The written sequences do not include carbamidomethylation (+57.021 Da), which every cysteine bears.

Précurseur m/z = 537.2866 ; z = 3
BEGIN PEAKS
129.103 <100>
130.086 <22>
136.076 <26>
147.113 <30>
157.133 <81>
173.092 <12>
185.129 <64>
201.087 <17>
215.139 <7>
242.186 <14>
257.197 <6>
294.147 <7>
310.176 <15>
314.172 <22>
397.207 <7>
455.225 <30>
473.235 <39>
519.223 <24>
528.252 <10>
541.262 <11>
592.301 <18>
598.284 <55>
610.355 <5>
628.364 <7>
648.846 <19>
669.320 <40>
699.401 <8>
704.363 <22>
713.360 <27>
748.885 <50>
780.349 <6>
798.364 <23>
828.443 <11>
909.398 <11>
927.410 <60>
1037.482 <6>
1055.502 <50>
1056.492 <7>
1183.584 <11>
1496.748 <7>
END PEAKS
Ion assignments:
- y1, 147.113
- y2, 310.176
- y3, 397.207
- y5, 541.262
- y6, 598.284
- y7, 669.320
- y8, 798.364
- y9, 927.410
- y10, 1055.502
- y10(2+), 528.252
- y11, 1183.584
- y11(2+), 592.301
- y12(2+), 648.846
- y13(2+), 713.360
- y14, 1496.748
- y14(2+), 748.885
- b2, 185.129
- b3, 314.172
- y1-H2O, 129.103
- y1-NH3, 130.086
- y8-H2O, 780.349
- y9-H2O, 909.398
- y10-H2O, 1037.482
- y13-H2O(2+), 704.363
- a2, 157.133
- internal AE-CO, 173.092
- internal AE, 201.087
- internal LK, 242.186
- internal KK, 257.197
- immonium Y, 136.076
What it could be:
- LAELKKEEAGGSSYK (confident, 99%)
Theoretical neutral mass: 1608.8359 Da
Mass error: +1.3 ppm
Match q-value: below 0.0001
Precursor neutral mass: 1608.838 Da

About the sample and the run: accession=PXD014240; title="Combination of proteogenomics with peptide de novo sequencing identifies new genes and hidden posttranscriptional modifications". The origin of the sample is Sordaria macrospora. Sample conditions: strain: R19027 (wild type); genotype: wild type; genome: PRJNA391581; material: mycelium; time: 7 days; medium: BMM liquid medium; method: trypsin digestion, pH 8. The protease used was trypsin.